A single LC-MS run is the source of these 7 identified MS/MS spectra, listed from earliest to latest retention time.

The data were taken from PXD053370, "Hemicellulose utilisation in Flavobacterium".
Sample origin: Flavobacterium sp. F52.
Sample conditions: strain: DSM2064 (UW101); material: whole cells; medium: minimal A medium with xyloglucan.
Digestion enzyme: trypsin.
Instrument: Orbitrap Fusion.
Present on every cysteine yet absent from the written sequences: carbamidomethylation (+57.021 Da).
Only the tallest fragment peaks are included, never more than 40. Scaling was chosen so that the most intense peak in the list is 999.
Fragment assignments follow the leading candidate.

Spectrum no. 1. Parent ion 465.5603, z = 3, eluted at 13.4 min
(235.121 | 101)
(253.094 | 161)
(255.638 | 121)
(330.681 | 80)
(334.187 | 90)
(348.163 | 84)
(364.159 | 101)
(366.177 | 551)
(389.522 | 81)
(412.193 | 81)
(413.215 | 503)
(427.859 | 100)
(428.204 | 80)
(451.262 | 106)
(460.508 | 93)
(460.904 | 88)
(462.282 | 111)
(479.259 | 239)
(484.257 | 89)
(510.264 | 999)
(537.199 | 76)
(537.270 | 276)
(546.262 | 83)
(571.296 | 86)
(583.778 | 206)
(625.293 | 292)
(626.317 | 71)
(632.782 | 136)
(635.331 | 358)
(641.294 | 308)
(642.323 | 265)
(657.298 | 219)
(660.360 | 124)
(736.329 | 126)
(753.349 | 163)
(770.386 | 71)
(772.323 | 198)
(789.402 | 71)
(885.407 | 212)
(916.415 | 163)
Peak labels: 413.22 -> y3 +HEK | 510.26 -> y4 +P | 255.64 -> y4++ | 625.29 -> y5 +D | 753.35 -> y6 +Q | 916.42 -> y7 +Y | 583.78 -> y9++ +HL | 389.52 -> y9+++ | 641.29 -> y10++ +D | 366.18 -> b3 +IDH | 479.26 -> b4 +L | 642.32 -> b5 +Y | 770.39 -> b6 +Q | 885.41 -> b7 +D | 736.33 -> y6-NH3 | 632.78 -> y10-NH3++ | 348.16 -> b3-H2O | 451.26 -> a4 | 253.09 -> int DH | 364.16 -> int PHE
Best hit: IDHLYQDPHEK
Match probability: 99%
Could also be: nothing close
Modified residues: none | Calculated monoisotopic mass: 1393.6626 Da | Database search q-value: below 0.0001

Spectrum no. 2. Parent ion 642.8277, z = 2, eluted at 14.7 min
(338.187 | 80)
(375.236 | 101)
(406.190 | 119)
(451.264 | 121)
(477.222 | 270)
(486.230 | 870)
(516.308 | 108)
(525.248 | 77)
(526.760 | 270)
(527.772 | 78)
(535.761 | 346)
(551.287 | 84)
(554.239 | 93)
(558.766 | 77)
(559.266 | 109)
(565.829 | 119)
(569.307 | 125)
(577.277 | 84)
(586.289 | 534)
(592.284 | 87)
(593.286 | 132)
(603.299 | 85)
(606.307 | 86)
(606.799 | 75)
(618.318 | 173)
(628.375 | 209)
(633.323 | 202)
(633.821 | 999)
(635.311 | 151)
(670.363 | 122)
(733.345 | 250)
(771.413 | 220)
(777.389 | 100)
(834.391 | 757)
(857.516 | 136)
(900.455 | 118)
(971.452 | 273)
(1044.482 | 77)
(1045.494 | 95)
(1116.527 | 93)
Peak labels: 375.24 -> y3 +SIR | 618.32 -> y5 +NE | 733.35 -> y6 +D | 834.39 -> y7 +T | 971.45 -> y8 +H | 486.23 -> y8++ | 535.76 -> y9++ +V | 586.29 -> y10++ +T | 451.26 -> b4 | 477.22 -> y8-H2O++ | 526.76 -> y9-H2O++ | 577.28 -> y10-H2O++ | 633.82 -> parent-H2O++
Best hit: ITVHTDNESIR
Match probability: 99%
Could also be: nothing close
Modified residues: none | Calculated monoisotopic mass: 1283.6470 Da | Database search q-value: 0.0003

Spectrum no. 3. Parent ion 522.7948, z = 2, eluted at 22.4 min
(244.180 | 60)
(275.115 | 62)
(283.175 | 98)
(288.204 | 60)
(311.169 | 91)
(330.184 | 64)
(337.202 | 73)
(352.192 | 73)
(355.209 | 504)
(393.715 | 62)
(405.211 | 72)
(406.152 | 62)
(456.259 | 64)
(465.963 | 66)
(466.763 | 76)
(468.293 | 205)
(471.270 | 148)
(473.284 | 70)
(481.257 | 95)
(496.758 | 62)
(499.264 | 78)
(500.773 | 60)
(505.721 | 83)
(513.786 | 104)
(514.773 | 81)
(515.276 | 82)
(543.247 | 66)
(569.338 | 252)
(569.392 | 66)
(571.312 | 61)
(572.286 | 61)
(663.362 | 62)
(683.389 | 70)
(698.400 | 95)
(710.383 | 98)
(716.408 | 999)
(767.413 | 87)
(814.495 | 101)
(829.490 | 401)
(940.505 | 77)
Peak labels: 355.21 -> y3 +HAK | 468.29 -> y4 +I | 569.34 -> y5 +T | 716.41 -> y6 +F | 829.49 -> y7 +I | 698.40 -> y6-H2O | 311.17 -> b3-H2O | 513.79 -> parent-H2O++ | 499.26 -> int FTIH
Best hit: NTIFTIHAK
Match probability: 99%
Could also be: nothing close
Modified residues: none | Calculated monoisotopic mass: 1043.5764 Da | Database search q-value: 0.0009

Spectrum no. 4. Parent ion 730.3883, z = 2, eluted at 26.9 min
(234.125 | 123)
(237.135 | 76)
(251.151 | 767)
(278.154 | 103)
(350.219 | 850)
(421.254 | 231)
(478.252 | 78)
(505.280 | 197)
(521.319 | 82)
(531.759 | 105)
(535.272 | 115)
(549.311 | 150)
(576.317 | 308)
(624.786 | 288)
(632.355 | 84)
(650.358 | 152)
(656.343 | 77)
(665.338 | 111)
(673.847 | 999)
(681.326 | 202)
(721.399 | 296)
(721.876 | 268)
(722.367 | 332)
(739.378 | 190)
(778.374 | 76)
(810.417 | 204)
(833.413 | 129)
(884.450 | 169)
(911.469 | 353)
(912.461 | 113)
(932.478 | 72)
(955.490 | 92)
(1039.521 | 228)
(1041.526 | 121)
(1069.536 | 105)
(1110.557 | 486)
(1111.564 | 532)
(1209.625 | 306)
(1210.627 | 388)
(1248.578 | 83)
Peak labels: 278.15 -> y2 +MK | 505.28 -> y4 +NL | 576.32 -> y5 +A | 739.38 -> y6 +Y | 810.42 -> y7 +A | 911.47 -> y8 +T | 1039.52 -> y9 +Q | 1110.56 -> y10 +A | 1209.63 -> y11 +V | 673.85 -> y12++ +H | 251.15 -> b2 +LH | 350.22 -> b3 +V | 421.25 -> b4 +A | 549.31 -> b5 +Q | 650.36 -> b6 +T | 721.40 -> b7 +A | 884.45 -> b8 +Y | 955.49 -> b9 +A | 478.25 -> b9++ | 1069.54 -> b10 +N | 535.27 -> b10++ | 665.34 -> y12-NH3++ | 632.36 -> b6-H2O | 521.32 -> a5 | 721.88 -> parent-NH3++ | 237.14 -> int HV | 1111.56 -> y10 isotope | 1210.63 -> y11 isotope
Best hit: LHVAQTAYANLMK
Match probability: 99%
Could also be: nothing close
Modified residues: none | Calculated monoisotopic mass: 1458.7653 Da | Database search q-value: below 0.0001

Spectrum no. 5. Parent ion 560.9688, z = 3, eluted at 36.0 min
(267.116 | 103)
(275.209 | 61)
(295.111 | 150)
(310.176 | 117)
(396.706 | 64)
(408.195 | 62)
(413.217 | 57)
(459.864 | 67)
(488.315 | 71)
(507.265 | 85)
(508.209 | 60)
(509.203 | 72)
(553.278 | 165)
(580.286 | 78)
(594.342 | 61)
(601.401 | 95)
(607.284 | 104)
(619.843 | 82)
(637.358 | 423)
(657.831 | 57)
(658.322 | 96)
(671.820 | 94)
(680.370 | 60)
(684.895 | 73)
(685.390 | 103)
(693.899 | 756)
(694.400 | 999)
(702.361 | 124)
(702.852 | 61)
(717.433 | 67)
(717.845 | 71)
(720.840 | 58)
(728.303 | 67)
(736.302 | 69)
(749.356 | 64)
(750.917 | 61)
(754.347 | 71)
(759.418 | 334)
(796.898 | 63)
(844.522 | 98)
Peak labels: 488.32 -> y4 | 601.40 -> y5 +I | 844.52 -> y7 +KD | 637.36 -> y11++ | 693.90 -> y12++ +I | 759.42 -> y13++ +M | 295.11 -> b2 +YM | 408.20 -> b3 +I | 684.90 -> y12-H2O++ | 685.39 -> y12-NH3++ | 267.12 -> a2 | 694.40 -> y12++ isotope
Best hit: YMISNLDKDIITVR
Match probability: 90%
Could also be: nothing close
Modified residues: none | Calculated monoisotopic mass: 1679.8916 Da | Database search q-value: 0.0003

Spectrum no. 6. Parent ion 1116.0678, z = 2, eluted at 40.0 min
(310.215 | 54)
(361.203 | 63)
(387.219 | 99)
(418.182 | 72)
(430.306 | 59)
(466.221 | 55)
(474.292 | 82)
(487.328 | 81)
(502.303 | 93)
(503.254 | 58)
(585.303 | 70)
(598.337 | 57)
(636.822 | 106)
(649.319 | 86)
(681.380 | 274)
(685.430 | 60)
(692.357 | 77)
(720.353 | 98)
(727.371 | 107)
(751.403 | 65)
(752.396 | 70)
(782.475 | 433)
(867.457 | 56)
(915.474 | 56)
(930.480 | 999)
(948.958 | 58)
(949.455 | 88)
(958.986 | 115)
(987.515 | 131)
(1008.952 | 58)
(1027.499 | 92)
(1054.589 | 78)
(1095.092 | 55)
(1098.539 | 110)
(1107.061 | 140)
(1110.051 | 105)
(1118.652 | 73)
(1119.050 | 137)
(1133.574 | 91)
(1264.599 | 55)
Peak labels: 751.40 -> y6 | 1133.57 -> y10 | 930.48 -> y17++ | 681.38 -> b6 | 1027.50 -> b9 +M[+15.9949]QA | 1098.54 -> b10 +A | 1107.06 -> parent-H2O++ | 585.30 -> int PLVM[+15.9949]Q
Best hit: EEIPLVM[+15.9949]QAAPADVYAQIEK
Match probability: 90%
Could also be: nothing close
Modified residues: oxidation on M7 | Calculated monoisotopic mass: 2230.1191 Da | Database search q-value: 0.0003

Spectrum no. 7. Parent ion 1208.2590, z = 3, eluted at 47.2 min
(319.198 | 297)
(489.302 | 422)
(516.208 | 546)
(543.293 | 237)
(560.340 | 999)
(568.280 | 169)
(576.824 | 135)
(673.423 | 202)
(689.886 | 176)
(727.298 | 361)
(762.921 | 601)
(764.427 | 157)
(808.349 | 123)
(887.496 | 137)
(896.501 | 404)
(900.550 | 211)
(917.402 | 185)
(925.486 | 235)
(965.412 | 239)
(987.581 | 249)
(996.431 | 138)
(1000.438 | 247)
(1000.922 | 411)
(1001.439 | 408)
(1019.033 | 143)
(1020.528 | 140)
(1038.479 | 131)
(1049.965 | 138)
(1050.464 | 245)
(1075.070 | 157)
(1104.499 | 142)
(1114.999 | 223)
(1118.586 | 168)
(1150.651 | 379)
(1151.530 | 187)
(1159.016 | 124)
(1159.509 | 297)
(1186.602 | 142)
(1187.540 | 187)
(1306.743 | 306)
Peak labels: 319.20 -> y3 +TAK | 489.30 -> y5 +GL | 560.34 -> y6 +A | 673.42 -> y7 +I | 900.55 -> y9 +NL | 987.58 -> y10 +S | 1150.65 -> y11 +Y | 1306.74 -> y13 +GV | 762.92 -> y15++ +FA | 896.50 -> y18++ +PAV | 1118.59 -> y22++ | 516.21 -> b5 | 727.30 -> b7 +PN | 996.43 -> b10 +PAT | 1159.51 -> b11 +Y | 887.50 -> y18-H2O++ | 543.29 -> int PAVFAG
Best hit: DQTGNPNPATYGGNDITDPAVFAGVYSNLIAGLTAK
Match probability: 90%
Could also be: nothing close
Modified residues: none | Calculated monoisotopic mass: 3621.7587 Da | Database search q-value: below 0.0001